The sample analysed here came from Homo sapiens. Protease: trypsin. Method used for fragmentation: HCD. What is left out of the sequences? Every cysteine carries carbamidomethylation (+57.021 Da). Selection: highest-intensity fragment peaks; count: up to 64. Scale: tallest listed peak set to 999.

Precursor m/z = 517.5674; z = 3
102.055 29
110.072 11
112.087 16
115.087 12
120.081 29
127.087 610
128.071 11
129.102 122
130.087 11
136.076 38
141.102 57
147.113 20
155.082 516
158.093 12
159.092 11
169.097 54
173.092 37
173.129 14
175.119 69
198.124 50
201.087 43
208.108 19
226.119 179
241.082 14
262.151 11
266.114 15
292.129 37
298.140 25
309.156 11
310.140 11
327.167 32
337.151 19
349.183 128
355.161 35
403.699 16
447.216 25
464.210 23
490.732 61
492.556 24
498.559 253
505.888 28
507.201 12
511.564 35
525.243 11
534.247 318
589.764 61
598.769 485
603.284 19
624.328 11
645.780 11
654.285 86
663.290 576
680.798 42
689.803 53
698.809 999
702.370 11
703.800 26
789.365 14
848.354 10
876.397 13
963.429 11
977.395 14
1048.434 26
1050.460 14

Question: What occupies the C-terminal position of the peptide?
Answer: R = arginine.

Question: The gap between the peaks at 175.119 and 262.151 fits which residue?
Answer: The observed gap, 87.032, agrees with the residue mass of serine (S), 87.032.

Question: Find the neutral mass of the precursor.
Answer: The m/z less the proton mass (1.00728), all multiplied by 3, is 1549.680 Da.

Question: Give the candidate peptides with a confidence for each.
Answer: GPAEESSSWRDSSR - 99%

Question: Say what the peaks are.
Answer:
175.12  y1+
262.15  y2+
349.18  y3+
464.21  y4+
403.70  y6++
447.22  y7++
490.73  y8++
534.25  y9++
598.77  y10++
663.29  y11++
698.81  y12++
498.56  y13+++
155.08  b2+
226.12  b3+
355.16  b4+
158.09  y1-NH3+
603.28  y5-NH3+
789.37  y6-NH3+
876.40  y7-NH3+
963.43  y8-NH3+
1050.46  y9-NH3+
525.24  y9-H2O++
589.76  y10-H2O++
654.29  y11-H2O++
689.80  y12-H2O++
208.11  b3-H2O+
337.15  b4-H2O+
127.09  a2+
198.12  a3+
327.17  a4+
511.56  p-H2O+++
141.10  internal-PA-CO
169.10  internal-PA
173.09  internal-AE-CO
201.09  internal-AE
298.14  internal-PAE
102.06  Imm-E
112.09  Imm-R-NH3
159.09  Imm-W